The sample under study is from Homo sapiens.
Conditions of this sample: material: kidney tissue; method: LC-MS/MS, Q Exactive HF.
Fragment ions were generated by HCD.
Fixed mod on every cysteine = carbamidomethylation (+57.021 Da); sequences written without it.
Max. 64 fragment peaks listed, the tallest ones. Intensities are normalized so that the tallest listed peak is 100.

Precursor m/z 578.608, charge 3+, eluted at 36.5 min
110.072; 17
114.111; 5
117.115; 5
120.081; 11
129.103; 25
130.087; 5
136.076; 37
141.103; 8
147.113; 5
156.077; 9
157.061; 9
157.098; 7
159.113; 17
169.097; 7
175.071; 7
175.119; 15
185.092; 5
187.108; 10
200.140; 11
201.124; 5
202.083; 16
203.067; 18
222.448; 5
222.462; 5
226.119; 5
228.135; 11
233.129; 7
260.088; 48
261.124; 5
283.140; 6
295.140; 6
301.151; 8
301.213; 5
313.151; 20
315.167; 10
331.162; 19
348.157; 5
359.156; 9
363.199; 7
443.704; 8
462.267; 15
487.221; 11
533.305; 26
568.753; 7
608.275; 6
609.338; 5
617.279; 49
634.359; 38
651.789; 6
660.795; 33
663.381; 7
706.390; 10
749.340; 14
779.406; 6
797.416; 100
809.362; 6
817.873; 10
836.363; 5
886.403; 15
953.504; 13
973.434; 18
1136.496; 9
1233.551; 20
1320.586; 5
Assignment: VSNLSPYSHDGDSLSR
Est. probability: 99%
Formula: C72H112N22O28
Monoisotopic mass: 1732.8016 Da
Explained intensity: 47%
Bonds covered: 11 of 15
Protein's organism: Homo sapiens
Observed mass: 1732.802 Da
Order taken from the database: D10-D12, S13-S15
Peaks accounted for:
| m/z | ion |
|---|---|
| 175.119 | y1 |
| 462.267 | y4 |
| 749.340 | y7 |
| 886.403 | y8 |
| 443.704 | y8++ |
| 973.434 | y9 |
| 487.221 | y9++ |
| 1136.496 | y10 |
| 568.753 | y10++ |
| 1233.551 | y11 |
| 617.279 | y11++ |
| 1320.586 | y12 |
| 660.795 | y12++ |
| 817.873 | y15++ |
| 187.108 | b2 |
| 301.151 | b3 |
| 608.275 | y11-H2O++ |
| 651.789 | y12-H2O++ |
| 809.362 | y15-NH3++ |
| 169.097 | b2-H2O |
| 283.140 | b3-H2O |
| 159.113 | a2 |
| 260.088 | internal GDS |
| 315.167 | internal SNL |
| 348.157 | internal SPY |
| 110.072 | H immonium |
| 136.076 | Y immonium |